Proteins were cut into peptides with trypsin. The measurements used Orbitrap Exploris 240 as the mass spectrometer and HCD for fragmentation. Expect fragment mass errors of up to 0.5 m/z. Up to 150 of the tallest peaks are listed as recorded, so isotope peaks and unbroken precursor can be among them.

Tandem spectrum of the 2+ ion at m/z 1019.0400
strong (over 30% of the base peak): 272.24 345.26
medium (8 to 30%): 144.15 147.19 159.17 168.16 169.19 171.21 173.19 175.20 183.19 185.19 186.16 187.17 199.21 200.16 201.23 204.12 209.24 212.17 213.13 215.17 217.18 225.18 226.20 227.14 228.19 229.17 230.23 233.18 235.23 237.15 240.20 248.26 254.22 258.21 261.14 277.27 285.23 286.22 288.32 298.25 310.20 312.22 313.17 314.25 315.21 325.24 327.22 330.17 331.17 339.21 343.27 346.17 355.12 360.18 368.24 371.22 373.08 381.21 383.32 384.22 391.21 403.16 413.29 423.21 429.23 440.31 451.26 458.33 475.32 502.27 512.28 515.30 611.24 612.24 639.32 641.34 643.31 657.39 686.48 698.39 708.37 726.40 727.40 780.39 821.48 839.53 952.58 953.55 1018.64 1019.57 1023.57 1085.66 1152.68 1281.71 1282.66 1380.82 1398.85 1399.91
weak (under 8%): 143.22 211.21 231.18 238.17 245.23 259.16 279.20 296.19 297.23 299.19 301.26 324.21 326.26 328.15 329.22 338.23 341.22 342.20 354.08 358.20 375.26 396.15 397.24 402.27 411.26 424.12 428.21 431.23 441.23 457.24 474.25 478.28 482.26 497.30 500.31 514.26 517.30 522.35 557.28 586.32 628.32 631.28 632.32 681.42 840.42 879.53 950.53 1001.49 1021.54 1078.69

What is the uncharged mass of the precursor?
With 1.00728 as the proton mass, (m/z − 1.00728) × 2 = 2036.065 Da.

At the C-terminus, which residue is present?
That is lysine (K).

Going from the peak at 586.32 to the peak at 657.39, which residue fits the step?
The spacing of 71.07 matches alanine (A), whose residue mass is 71.04.

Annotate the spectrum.
143.22 b2
147.19 y1
248.26 y2
254.22 b3-H2O
272.24 b3
345.26 y3
375.26 a4
403.16 b4
458.33 y4
474.25 a5
497.30 y5-H2O
502.27 b5
515.30 y5
586.32 y6
639.32 b6
657.39 y7
698.39 a7
708.37 b7-H2O
726.40 b7
727.40 b7 iso1
821.48 b8-H2O
839.53 b8
840.42 b8 iso1
952.58 b9
953.55 b9 iso1
1023.57 b10
1085.66 y11
1152.68 b11
1281.71 b12
1282.66 b12 iso1
1380.82 b13 or y14-H2O
1398.85 y14
1399.91 y14 iso1

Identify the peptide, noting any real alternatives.
AAEMVHSLIAEEVAAGIPTK - near certain

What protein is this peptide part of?
palmitoyl-protein hydrolase (409201, A0A7M7R705), residues 87 to 106.

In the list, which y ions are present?
y1, y2, y3, y4, y5, y6, y7, y11 and y14.

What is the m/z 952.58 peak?
The ion observed at m/z 952.58 is b9. It represents the first 9 residues (AAEMVHSLI), charge 1+.

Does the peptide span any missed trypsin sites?
The peptide contains none.